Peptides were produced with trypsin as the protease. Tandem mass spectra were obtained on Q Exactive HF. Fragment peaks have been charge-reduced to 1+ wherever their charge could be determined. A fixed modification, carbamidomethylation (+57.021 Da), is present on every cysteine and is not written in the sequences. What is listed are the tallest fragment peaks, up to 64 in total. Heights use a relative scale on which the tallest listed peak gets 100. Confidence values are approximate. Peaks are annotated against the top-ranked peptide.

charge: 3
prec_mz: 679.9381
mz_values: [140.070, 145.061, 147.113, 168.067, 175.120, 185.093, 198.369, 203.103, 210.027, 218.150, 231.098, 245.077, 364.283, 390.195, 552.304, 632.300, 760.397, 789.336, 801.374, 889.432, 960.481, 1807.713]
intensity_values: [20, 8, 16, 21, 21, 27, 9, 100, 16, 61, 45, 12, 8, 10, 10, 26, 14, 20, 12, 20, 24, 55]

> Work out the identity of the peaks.
147.11 -> y1 +K | 218.15 -> y2 +A | 390.20 -> y4 +GD | 632.30 -> y6 +QN | 760.40 -> y7 +K | 889.43 -> y8 +E | 960.48 -> y9 +A | 789.34 -> y14²⁺ | 1807.71 -> y16 +DD | 231.10 -> b2 +TE | 203.10 -> a2 | 245.08 -> internal ED

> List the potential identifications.
TEDDDEDEEAEKQNGDAK [99%]

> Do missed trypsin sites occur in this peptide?
1 missed: after K12.